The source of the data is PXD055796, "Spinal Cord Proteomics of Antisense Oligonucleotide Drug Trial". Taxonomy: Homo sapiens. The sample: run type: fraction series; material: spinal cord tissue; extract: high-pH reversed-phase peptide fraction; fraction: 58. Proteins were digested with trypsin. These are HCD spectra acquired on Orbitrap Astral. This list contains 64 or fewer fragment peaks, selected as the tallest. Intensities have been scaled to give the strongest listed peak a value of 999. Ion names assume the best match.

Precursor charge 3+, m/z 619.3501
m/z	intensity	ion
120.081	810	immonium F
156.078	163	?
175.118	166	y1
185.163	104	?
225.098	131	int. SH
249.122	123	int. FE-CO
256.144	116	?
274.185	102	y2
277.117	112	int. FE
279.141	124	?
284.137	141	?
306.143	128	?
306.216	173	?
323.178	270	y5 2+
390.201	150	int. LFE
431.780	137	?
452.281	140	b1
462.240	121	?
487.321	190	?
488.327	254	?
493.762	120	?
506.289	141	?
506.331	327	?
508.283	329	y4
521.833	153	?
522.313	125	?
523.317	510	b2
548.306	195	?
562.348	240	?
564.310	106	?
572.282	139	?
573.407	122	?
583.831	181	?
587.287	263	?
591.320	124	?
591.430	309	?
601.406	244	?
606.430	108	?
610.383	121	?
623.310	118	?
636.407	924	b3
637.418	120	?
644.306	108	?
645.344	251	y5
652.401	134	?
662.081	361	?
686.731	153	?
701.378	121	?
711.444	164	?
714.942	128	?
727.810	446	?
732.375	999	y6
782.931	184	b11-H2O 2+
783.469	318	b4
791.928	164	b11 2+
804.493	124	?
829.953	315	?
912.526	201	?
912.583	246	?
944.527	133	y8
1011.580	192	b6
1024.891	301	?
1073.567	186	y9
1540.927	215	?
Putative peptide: [TMTpro]-FALFEVISHSFVR (near certain)
Chemical formula: C83[13C]7H135N19[15N]2O21 | Theoretical neutral mass: 1855.0317 Da | Explained intensity: 44% | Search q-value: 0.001 | Source protein: Sorting nexin-27 (SNX27, Q96L92) | Residues: 318-330